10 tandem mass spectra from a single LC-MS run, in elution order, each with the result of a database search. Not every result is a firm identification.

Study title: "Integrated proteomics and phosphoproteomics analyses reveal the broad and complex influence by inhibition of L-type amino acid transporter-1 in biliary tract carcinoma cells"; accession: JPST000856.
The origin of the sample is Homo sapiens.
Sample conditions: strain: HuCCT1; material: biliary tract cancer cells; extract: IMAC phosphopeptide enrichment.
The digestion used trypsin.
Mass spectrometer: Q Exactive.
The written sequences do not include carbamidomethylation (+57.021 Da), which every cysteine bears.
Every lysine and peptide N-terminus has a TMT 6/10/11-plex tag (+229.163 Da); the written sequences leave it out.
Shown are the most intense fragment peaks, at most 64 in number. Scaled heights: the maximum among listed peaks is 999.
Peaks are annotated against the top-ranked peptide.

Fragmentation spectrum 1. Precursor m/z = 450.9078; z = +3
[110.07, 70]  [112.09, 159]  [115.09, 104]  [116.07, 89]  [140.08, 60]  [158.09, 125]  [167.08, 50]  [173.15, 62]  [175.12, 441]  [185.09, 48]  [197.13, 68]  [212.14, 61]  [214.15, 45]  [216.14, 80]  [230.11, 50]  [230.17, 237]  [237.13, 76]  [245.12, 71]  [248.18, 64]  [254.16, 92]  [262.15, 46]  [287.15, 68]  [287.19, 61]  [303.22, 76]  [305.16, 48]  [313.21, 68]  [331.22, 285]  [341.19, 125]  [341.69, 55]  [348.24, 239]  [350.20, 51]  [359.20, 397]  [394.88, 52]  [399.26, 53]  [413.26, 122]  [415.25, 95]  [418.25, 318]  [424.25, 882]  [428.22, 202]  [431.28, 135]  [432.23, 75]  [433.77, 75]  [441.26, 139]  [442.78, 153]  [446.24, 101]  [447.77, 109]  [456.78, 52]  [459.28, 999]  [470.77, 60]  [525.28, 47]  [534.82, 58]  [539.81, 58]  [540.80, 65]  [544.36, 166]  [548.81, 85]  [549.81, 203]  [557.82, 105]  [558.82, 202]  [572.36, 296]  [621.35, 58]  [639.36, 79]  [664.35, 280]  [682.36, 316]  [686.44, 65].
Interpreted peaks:
ion	m/z
y1	175.12
y2	262.15
y3	359.20
b1	331.22
b2	459.28
b3	572.36
b5++	413.26
y1-NH3	158.09
y2-NH3	245.12
y3-H2O	341.19
y4-H3PO4	428.22
b2-H2O	441.26
b6-H3PO4++	447.77
b8-H3PO4++	539.81
a1	303.22
a2	431.28
a3	544.36
parent-H3PO4+++	418.25
internal-PS-H2O	167.08
internal-PS	185.09
internal-PR	254.16
imm(R-NH3)	112.09
intact tag	230.17
Shortlist: {"TQIPRS(ph)PSR": "99%"}
Precursor mass error: -0.3 ppm
Bonds covered: 7 of 8
Species: Homo sapiens
Precursor neutral mass: 1349.702 Da
Order not fixed by the main ion series: P4-R5

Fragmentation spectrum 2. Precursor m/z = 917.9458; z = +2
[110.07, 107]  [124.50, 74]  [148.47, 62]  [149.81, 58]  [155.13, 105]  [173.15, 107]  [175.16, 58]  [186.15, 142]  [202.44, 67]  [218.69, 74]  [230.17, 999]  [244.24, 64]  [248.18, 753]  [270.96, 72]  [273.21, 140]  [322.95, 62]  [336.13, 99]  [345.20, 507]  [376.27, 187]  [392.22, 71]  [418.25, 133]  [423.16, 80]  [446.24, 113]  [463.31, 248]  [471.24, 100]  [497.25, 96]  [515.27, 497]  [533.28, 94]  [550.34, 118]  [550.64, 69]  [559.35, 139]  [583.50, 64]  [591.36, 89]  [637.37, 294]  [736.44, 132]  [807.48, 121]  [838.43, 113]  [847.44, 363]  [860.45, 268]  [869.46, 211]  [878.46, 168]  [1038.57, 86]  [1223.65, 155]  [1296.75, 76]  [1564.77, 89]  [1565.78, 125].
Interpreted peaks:
ion	m/z
y1	376.27
y2	463.31
y3	550.34
y4	637.37
y5	736.44
y6	807.48
y9	1038.57
b1	345.20
b2	446.24
b3	533.28
b3-H2O	515.27
a2	418.25
intact tag	230.17
Shortlist: {"DTSPS(ph)SGSAVSSSK": "65%", "DTS(ph)PSSGSAVSSSK": "30%"}
The peaks do not settle the modification site.
Species: Homo sapiens
Precursor neutral mass: 1833.877 Da

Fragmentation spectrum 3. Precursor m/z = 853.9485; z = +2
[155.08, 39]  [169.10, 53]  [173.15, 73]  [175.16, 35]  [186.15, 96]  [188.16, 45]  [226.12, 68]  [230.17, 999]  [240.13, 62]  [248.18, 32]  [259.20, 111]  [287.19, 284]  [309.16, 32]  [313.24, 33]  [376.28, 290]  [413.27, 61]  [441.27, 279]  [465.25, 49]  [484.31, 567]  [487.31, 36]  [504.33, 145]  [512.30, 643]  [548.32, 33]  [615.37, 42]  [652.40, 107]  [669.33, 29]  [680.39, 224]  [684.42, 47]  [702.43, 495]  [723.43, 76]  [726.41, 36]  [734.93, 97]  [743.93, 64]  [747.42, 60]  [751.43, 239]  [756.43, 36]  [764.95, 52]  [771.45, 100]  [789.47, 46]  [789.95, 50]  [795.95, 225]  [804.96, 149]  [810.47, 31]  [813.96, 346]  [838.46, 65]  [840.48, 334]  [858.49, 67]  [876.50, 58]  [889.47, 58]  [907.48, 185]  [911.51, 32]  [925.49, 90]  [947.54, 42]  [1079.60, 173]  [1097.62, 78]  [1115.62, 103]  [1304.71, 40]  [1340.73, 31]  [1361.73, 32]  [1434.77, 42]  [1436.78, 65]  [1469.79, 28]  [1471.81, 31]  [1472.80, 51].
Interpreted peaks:
ion	m/z
y1	376.28
y2	504.33
y4	702.43
b1	287.19
b3	441.27
b4	512.30
b6	680.39
b7	751.43
b8	838.46
y2-NH3	487.31
y4-H2O	684.42
y5-H3PO4	771.45
y6-H3PO4	858.49
y9-H3PO4	1097.62
b9-H3PO4	907.48
a1	259.20
a3	413.27
a4	484.31
a6	652.40
a7	723.43
a8	810.47
parent-H3PO4++	804.96
internal-PG	155.08
internal-AP	169.10
internal-PGA	226.12
internal-APA	240.13
internal-PGAPAA	465.25
intact tag	230.17
Shortlist: {"GPGAPAASS(ph)PTQK": "95%"}
Precursor mass error: +1.1 ppm
Bonds covered: 9 of 12
Species: Homo sapiens
Precursor neutral mass: 1705.882 Da
Order not fixed by the main ion series: P2-G3, P5-A6, P10-T11

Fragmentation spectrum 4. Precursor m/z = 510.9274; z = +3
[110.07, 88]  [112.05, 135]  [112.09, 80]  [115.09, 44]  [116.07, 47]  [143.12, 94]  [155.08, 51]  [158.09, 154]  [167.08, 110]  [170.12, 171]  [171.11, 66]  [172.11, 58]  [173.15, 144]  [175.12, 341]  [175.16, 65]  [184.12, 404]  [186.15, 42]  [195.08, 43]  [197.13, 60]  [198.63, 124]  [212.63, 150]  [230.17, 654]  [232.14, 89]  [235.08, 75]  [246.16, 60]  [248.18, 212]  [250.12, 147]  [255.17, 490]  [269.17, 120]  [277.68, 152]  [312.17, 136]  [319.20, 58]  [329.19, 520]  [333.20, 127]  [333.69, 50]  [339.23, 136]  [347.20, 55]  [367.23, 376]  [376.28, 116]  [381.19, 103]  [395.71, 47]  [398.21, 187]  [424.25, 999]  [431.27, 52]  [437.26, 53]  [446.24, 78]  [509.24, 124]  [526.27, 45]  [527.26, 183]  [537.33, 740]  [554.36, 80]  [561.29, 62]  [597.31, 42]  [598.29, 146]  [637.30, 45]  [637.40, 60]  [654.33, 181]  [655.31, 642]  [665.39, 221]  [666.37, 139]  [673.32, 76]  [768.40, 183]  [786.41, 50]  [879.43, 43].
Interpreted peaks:
ion	m/z
y1	175.12
y2	232.14
y3	329.19
b1	367.23
b1++	184.12
b2	424.25
b2++	212.63
b3	537.33
b3++	269.17
b4	665.39
b4++	333.20
y1-NH3	158.09
y3-NH3	312.17
y4-H3PO4	398.21
y5-H3PO4	526.27
y6-H3PO4	597.31
y7-H3PO4	654.33
a1	339.23
a4	637.40
internal-GL-CO	143.12
internal-PG	155.08
internal-GL	171.11
imm(H)	110.07
imm(R-NH3)	112.09
intact tag	230.17
Shortlist: {"HGLQLGAQS(ph)PGR with an M+1 precursor": "90%"}
Bonds covered: 7 of 11
Precursor neutral mass: 1529.760 Da (M+1 peak)
Order not fixed by the main ion series: L5-S9

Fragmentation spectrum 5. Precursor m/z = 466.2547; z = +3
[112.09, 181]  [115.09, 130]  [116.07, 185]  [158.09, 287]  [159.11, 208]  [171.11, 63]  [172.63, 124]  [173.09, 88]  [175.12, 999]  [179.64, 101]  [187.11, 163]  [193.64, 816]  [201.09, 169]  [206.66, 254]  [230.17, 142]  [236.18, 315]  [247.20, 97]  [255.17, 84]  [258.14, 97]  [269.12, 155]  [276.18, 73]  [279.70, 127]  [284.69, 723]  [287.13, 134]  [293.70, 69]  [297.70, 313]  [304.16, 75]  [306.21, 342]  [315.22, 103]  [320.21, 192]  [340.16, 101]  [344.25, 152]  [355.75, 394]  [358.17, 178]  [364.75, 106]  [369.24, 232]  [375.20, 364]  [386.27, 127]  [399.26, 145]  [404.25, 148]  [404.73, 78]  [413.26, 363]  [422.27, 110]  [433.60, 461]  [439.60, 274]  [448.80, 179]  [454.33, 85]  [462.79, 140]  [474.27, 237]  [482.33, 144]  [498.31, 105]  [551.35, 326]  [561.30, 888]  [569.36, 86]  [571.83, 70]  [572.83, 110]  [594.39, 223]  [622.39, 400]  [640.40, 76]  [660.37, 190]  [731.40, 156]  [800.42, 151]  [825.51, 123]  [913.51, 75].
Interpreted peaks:
ion	m/z
y1	175.12
y2	304.16
y3	375.20
y4	474.27
y5	561.30
y6	660.37
y7	731.40
b1	386.27
b1++	193.64
y1-NH3	158.09
y2-NH3	287.13
y3-NH3	358.17
y8-H3PO4	800.42
y9-H3PO4	913.51
b2-NH3	482.33
b3-H3PO4++	284.69
b4-H3PO4++	320.21
b6-H3PO4	825.51
b6-H3PO4++	413.26
b7-H3PO4++	462.79
b8-H3PO4++	498.31
parent-H3PO4+++	433.60
internal-VS-CO	159.11
internal-AV	171.11
internal-AE-CO	173.09
internal-VS	187.11
internal-AE	201.09
internal-AVS	258.14
imm(R-NH3)	112.09
intact tag	230.17
Shortlist: {"RIS(ph)AVSVAER": "99%"}
Precursor mass error: -1.1 ppm
Bonds covered: 8 of 9
Species: Homo sapiens
Precursor neutral mass: 1395.742 Da
Order not fixed by the main ion series: I2-S3

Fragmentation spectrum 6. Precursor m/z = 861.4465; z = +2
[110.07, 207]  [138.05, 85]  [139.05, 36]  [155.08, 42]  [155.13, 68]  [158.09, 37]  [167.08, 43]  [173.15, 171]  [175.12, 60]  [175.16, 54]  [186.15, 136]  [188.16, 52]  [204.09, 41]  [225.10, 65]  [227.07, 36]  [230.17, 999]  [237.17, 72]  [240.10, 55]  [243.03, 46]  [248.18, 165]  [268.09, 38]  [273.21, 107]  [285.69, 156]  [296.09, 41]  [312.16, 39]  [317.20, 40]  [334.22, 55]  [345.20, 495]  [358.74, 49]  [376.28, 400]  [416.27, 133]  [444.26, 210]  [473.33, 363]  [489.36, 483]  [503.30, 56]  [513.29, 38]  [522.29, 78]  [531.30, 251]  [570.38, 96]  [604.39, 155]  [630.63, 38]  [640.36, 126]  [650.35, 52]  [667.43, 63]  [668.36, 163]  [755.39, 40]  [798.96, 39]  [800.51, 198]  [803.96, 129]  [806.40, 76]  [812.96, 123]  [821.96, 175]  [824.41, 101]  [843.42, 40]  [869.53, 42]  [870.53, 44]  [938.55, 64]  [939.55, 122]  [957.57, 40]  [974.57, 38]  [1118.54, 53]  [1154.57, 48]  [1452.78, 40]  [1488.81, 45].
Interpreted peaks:
ion	m/z
y1	376.28
y2	489.36
y3	604.39
y5	800.51
b1	345.20
b2	444.26
b3	531.30
b4	668.36
b5	755.39
y6-H3PO4	869.53
y10-H3PO4++	640.36
b3-H2O	513.29
b4-H2O	650.35
b6-H3PO4	824.41
a1	317.20
a2	416.27
a3	503.30
internal-SH	225.10
internal-PVD	312.16
imm(H)	110.07
intact tag	230.17
y6-H3PO4 13C	870.53
Shortlist: {"DVSHSS(ph)PVDLK": "99%"}
Precursor mass error: -1.1 ppm
Bonds covered: 9 of 10
Species: Homo sapiens
Precursor neutral mass: 1720.878 Da
Order not fixed by the main ion series: P7-V8

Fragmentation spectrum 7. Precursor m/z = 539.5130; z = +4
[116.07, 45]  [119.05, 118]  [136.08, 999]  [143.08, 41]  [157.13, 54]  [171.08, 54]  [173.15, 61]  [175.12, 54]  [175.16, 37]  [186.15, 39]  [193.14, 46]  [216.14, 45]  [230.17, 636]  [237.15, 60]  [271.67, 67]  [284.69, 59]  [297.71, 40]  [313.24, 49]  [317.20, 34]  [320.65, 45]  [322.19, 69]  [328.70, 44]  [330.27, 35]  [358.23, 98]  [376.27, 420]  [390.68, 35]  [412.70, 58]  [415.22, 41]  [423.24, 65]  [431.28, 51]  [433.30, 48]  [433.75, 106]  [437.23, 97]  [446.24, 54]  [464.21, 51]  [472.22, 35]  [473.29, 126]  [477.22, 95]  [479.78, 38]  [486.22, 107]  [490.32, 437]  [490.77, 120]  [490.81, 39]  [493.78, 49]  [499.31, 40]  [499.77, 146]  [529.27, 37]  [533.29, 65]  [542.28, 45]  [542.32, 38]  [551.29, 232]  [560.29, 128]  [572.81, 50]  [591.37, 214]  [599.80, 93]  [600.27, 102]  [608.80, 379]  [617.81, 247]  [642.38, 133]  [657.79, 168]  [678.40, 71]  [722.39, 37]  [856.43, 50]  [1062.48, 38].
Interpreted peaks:
ion	m/z
y1	376.27
y2	490.32
y3	591.37
y4	678.40
b1	317.20
b2++	237.15
b3++	320.65
b6++	486.22
b8++	600.27
b9++	657.79
y2-NH3	473.29
b3-H3PO4	542.32
b3-H3PO4++	271.67
b4-H3PO4++	322.19
b5-H2O++	412.70
b6-H3PO4++	437.23
b6-H2O++	477.22
b7-H3PO4++	493.78
b8-H3PO4++	551.29
b9-H3PO4++	608.80
imm(Y)	136.08
intact tag	230.17
Shortlist: {"SRS(ph)TTELDDYSTNK": "90%"}
Precursor mass error: -0.9 ppm
Bonds covered: 10 of 13
Species: Homo sapiens
Precursor neutral mass: 2154.023 Da
Order not fixed by the main ion series: T4-E6, L7-D8

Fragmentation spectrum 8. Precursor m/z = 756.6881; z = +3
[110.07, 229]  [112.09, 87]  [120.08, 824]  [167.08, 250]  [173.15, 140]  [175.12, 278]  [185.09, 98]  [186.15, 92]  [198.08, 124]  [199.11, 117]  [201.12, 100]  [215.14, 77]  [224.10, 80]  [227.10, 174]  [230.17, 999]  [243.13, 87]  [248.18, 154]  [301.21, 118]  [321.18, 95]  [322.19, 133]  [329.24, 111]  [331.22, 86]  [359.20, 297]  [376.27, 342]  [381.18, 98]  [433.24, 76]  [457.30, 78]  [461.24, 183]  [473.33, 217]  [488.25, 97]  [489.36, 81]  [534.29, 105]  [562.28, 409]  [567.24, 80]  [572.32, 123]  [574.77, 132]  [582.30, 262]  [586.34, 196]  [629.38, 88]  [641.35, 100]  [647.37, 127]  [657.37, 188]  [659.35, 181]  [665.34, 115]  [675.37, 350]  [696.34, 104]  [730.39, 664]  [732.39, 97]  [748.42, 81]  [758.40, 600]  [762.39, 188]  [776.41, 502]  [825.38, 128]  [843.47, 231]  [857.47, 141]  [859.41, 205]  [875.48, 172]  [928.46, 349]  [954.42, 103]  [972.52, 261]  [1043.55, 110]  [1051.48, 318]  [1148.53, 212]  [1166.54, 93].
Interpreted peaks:
ion	m/z
y1	175.12
y3	359.20
b1	301.21
b2	461.24
b3	562.28
b4	675.37
b5	776.41
b6	875.48
y6-H3PO4	582.30
y7-H3PO4	696.34
y8-H3PO4	825.38
y9-H3PO4	954.42
y10-H3PO4	1051.48
y11-H3PO4	1148.53
y11-H3PO4++	574.77
b5-H2O	758.40
b6-H2O	857.47
a2	433.24
a3	534.29
a4	647.37
a5	748.42
internal-PS-H2O	167.08
internal-PS	185.09
internal-PE-CO	199.11
internal-TV	201.12
internal-TL	215.14
internal-PE	227.10
internal-PPEEN	567.24
imm(R-NH3)	112.09
imm(F)	120.08
intact tag	230.17
Shortlist: {"ACTLTVFPPEENPGS(ph)PSR": "98%"}
Precursor mass error: -3.2 ppm
Bonds covered: 8 of 17
Species: Homo sapiens
Precursor neutral mass: 2267.042 Da
Order not fixed by the main ion series: F7-S15, P16-S17

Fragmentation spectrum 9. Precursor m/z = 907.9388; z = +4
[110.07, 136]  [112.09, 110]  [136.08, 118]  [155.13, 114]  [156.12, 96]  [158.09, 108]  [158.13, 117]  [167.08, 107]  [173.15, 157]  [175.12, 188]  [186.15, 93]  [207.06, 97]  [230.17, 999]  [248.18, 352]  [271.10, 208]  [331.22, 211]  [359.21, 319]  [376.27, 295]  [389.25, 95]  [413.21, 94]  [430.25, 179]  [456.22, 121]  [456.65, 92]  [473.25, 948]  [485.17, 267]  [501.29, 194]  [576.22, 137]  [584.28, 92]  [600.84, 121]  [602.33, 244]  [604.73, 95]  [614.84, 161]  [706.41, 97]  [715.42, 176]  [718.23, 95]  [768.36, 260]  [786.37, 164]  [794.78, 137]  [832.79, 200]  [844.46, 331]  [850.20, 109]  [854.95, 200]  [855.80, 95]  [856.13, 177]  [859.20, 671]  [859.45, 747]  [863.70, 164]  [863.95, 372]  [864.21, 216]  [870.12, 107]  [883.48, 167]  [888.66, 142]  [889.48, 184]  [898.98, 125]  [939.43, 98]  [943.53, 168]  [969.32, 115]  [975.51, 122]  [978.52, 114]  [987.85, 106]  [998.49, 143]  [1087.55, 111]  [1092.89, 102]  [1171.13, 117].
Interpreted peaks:
ion	m/z
y1	175.12
y5	473.25
y8	786.37
b1	359.21
b2	430.25
b3	501.29
b4	602.33
b5	715.42
b6	844.46
b7	943.53
b9++	614.84
y1-NH3	158.09
y5-NH3	456.22
y6-H2O	584.28
y8-H2O	768.36
a1	331.22
imm(R-NH3)	112.09
intact tag	230.17
Shortlist: {"EAATLEVERPLPMEVEKNS(ph)T(ph)PSEPGSGR": "80%", "EAATLEVERPLPMEVEKNST(ph)PS(ph)EPGSGR": "5%"}
The peaks do not settle the modification site.
Species: Homo sapiens
Precursor neutral mass: 3627.726 Da

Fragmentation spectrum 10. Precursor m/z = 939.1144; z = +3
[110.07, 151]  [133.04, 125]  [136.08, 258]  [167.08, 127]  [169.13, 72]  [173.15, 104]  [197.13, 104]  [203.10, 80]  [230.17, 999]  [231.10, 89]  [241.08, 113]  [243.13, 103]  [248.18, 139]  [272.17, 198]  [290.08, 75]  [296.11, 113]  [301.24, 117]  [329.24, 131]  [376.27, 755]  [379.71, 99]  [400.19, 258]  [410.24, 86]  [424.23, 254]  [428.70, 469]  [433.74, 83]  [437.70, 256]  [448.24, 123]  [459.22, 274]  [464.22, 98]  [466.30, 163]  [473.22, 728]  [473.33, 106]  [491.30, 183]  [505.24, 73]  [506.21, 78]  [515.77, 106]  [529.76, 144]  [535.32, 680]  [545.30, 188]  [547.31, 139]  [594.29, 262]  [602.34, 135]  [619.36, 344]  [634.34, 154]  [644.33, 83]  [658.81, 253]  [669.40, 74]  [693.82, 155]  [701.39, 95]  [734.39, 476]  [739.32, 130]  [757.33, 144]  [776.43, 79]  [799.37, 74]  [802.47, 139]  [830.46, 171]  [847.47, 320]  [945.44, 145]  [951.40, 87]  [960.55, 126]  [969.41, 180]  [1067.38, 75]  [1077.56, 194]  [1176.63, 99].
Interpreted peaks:
ion	m/z
y1	376.27
y2	491.30
y3	619.36
y4	734.39
y5	847.47
y5++	424.23
y7	1077.56
y8	1176.63
b1	329.24
b2	466.30
b6++	437.70
b7	945.44
b7++	473.22
b8++	529.76
b9++	594.29
b10++	658.81
y3-NH3	602.34
b3-H3PO4	535.32
b5-H2O	799.37
b5-H2O++	400.19
b6-H3PO4	776.43
b6-H2O++	428.70
b7-H2O++	464.22
b8-H3PO4	960.55
b9-H3PO4++	545.30
a1	301.24
internal-TE-CO	203.10
internal-TE	231.10
internal-LE	243.13
internal-EC	290.08
imm(H)	110.07
imm(C(cam))	133.04
imm(Y)	136.08
intact tag	230.17
Shortlist: {"VHS(ph)PSGALEECYVTEIDQDK": "95%"}
Precursor mass error: +0.9 ppm
Bonds covered: 14 of 19
Species: Homo sapiens
Precursor neutral mass: 2814.321 Da
Order not fixed by the main ion series: S3-G6, C11-Y12, T14-E15